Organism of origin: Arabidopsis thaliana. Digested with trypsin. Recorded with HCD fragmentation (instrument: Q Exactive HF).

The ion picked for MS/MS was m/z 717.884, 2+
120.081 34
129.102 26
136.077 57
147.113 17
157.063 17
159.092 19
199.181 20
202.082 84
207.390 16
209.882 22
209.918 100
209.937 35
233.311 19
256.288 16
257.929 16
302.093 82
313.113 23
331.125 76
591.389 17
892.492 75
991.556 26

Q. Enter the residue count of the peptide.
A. Residue count: 12.

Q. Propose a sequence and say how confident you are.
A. NSELVWDFLALK
Estimated confidence: 99%

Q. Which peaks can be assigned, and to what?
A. 120.081 F immonium; 129.102 y(1)-H2O; 147.113 y(1); 159.092 W immonium; 202.082 b(2); 313.113 b(3)-H2O; 331.125 b(3); 591.389 y(5); 892.492 y(7); 991.556 y(8)

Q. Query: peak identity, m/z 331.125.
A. At m/z 331.125 the ion is b(3), which denotes the first 3 residues (NSE), charge 1+.

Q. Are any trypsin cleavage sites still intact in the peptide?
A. Zero.

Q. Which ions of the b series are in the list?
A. b2 and b3.